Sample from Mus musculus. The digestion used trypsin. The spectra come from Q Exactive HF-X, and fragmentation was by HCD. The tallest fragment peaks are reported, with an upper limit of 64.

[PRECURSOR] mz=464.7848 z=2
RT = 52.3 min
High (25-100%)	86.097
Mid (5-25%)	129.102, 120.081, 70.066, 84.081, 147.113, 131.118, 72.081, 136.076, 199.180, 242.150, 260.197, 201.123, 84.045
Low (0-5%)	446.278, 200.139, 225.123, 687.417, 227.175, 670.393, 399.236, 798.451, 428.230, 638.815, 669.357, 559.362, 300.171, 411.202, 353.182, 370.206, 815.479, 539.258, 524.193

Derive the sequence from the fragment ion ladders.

A precursor at m/z 464.7848 with charge 2+ means a neutral mass of 927.555 Da.

y ladder (C-terminus first), start = water + proton (19.018):
y1 147.113: +128.095 = K
y2 260.197: +113.084 = L/I
y3 446.278: +186.081 = W
y4 559.362: +113.084 = L/I
y5 687.417: +128.055 = Q
y6 815.479: +128.062 = Q
How far from the last y ion to MH+? 113.08 = L/I

The b series is read from the N-terminus and starts from a proton (1.007):
b2 242.150: +241.143 = possibly L/I + Q
b3 370.206: +128.056 = Q

For the matched peptide, LQQLWLK, the calculated mass is 927.554 Da. The steps do not tell L from I, so the letters chosen there are not shown by the ladders.

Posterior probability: 99%
Annotated peaks:
- 147.113: y1+
- 260.197: y2+
- 446.278: y3+
- 559.362: y4+
- 687.417: y5+
- 815.479: y6+
- 242.150: b2+
- 370.206: b3+
- 129.102: y1-H2O+
- 670.393: y5-NH3+
- 798.451: y6-NH3+
- 225.123: b2-NH3+
- 353.182: b3-NH3+
- 300.171: internal LW
- 428.230: internal QLW
- 84.045: imm Q-NH3
- 84.081: imm K-NH3
- 86.097: imm L/I